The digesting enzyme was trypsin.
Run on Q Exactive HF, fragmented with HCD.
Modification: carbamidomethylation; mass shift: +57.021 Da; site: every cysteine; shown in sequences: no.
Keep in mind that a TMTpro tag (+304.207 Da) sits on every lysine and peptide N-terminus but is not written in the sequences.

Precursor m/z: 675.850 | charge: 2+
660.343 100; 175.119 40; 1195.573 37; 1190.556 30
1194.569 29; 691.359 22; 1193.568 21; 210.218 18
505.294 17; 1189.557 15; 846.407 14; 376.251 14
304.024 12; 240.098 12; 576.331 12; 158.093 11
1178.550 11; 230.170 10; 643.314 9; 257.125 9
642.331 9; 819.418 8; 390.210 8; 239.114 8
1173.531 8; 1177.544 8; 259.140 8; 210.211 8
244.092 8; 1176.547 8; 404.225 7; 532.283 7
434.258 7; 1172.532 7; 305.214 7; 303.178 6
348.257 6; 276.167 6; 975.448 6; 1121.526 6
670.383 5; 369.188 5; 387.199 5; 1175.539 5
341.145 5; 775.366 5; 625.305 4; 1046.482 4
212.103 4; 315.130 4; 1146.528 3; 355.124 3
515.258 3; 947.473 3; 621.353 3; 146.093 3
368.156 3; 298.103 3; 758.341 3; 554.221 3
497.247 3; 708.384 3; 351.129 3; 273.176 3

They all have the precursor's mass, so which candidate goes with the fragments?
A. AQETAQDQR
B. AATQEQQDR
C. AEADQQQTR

C, that is, AEADQQQTR. Matched fragment ions of the b and y series: 4 for A, 3 for B and 14 for C.

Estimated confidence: almost certain
Fragment matches: y1-NH3+ 158.093; y1+ 175.119; internal DQ 244.092; internal QQ 257.125; y2-NH3+ 259.140; y2+ 276.167; intact tag 305.214; internal ADQ 315.130; a1+ 348.257; b1+ 376.251; y3-NH3+ 387.199; y3+ 404.225; b2+ 505.294; y4-NH3+ 515.258; y4+ 532.283; b3+ 576.331; y5-H2O+ 642.331; y5-NH3+ 643.314; y5+ 660.343; b4+ 691.359; y6-NH3+ 758.341; y6+ 775.366; b5+ 819.418; y7+ 846.407; b6+ 947.473; y8+ 975.448